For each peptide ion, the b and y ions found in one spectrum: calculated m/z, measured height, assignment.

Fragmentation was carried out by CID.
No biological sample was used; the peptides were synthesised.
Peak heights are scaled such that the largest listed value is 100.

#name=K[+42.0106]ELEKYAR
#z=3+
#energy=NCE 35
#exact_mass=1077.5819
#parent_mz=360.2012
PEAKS
  175.119,10 "y1"
  205.113,21 "y3++"
  207.123,1 "b3++"
  246.156,41 "y2"
  269.161,33 "y4++"
  300.155,25 "b2"
  333.682,8 "y5++"
  335.692,3 "b5++"
  390.224,89 "y6++"
  409.219,100 "y3"
  413.239,25 "b3"
  417.224,5 "b6++"
  452.742,1 "b7++"
  454.745,49 "y7++"
  537.314,11 "y4"
  542.282,24 "b4"
  666.357,2 "y5"
  670.377,5 "b5"

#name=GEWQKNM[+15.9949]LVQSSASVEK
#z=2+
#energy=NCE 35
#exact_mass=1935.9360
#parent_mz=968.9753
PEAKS
  373.151,9 "b3"
  375.224,9 "y3"
  462.256,23 "y4"
  501.209,14 "b4"
  533.293,14 "y5"
  620.325,23 "y6"
  629.304,9 "b5"
  707.357,64 "y7"
  718.874,27 "y13++"
  743.347,18 "b6"
  782.904,14 "y14++"
  835.416,86 "y8"
  875.943,100 "y15++"
  890.383,23 "b7"
  895.923,9 "b16++"
  934.484,55 "y9"
  940.465,9 "y16++"
  1003.467,18 "b8"
  1047.568,45 "y10"
  1102.535,50 "b9"
  1194.604,32 "y11"
  1230.594,27 "b10"
  1308.646,100 "y12"
  1317.626,14 "b11"
  1404.658,5 "b12"
  1436.741,32 "y13"
  1475.695,23 "b13"
  1562.727,9 "b14"
  1661.795,18 "b15"
  1790.838,9 "b16"

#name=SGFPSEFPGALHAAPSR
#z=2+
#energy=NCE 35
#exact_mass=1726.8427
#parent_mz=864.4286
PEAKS
  359.204,13 "y3"
  430.241,10 "y4"
  501.278,10 "y5"
  562.304,4 "y11++"
  605.257,5 "b6"
  626.825,2 "y12++"
  638.337,17 "y6"
  670.341,1 "y13++"
  718.868,100 "y14++"
  751.421,10 "y7"
  752.325,15 "b7"
  792.402,14 "y15++"
  820.913,2 "y16++"
  822.458,3 "y8"
  849.378,1 "b8"
  879.480,5 "y9"
  976.532,90 "y10"
  977.436,21 "b10"
  1090.520,6 "b11"
  1123.601,31 "y11"
  1227.579,8 "b12"
  1252.643,4 "y12"
  1298.616,12 "b13"
  1339.675,5 "y13"
  1369.654,20 "b14"
  1436.728,6 "y14"

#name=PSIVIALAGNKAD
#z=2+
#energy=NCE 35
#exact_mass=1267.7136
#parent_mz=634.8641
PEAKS
  185.092,2 "b2"
  205.082,4 "y2"
  298.176,14 "b3"
  333.177,5 "y3"
  397.245,33 "b4"
  447.220,9 "y4"
  486.280,2 "y10++"
  504.241,71 "y5"
  510.329,40 "b5"
  532.827,43 "b11++"
  542.822,1 "y11++"
  568.345,100 "b12++"
  575.278,56 "y6"
  581.366,49 "b6"
  586.338,2 "y12++"
  688.362,36 "y7"
  694.450,85 "b7"
  759.400,51 "y8"
  765.487,61 "b8"
  822.508,9 "b9"
  872.484,41 "y9"
  936.551,10 "b10"
  971.552,18 "y10"
  1064.646,28 "b11"
  1084.636,6 "y11"
  1135.683,7 "b12"
  1171.668,2 "y12"

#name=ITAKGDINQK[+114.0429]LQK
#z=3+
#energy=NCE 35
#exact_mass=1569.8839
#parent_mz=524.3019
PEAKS
  215.139,15 "b2"
  275.171,10 "y2"
  286.176,1 "b3"
  315.700,2 "y4++"
  350.205,2 "b7++"
  379.730,6 "y5++"
  388.255,28 "y3"
  407.227,10 "b8++"
  414.271,5 "b4"
  436.751,12 "y6++"
  471.293,14 "b5"
  493.293,31 "y7++"
  550.807,1 "y8++"
  579.317,5 "y9++"
  586.320,32 "b6"
  592.325,25 "b10++"
  630.393,28 "y4"
  643.365,5 "y10++"
  648.867,25 "b11++"
  678.883,67 "y11++"
  699.404,26 "b7"
  712.896,100 "b12++"
  729.407,81 "y12++"
  758.452,13 "y5"
  813.446,9 "b8"
  872.495,1 "y6"
  941.505,8 "b9"
  1157.627,1 "y9"

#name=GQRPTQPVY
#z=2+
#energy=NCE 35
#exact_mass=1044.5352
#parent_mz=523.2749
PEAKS
  182.081,3 "y1"
  342.188,5 "b3"
  378.202,28 "y3"
  383.204,4 "b7++"
  432.738,100 "b8++"
  506.261,2 "y4"
  540.289,1 "b5"
  668.347,33 "b6"
  704.361,5 "y6"
  860.462,1 "y7"
  864.469,11 "b8"

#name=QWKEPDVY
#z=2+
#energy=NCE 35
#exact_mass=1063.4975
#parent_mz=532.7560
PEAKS
  182.081,65 "y1"
  281.150,14 "y2"
  315.145,6 "b2"
  392.685,5 "b6++"
  442.219,100 "b7++"
  468.727,5 "y7++"
  493.229,29 "y4"
  572.283,3 "b4"
  622.272,6 "y5"
  750.367,24 "y6"
  784.362,6 "b6"
  883.431,20 "b7"
  936.446,3 "y7"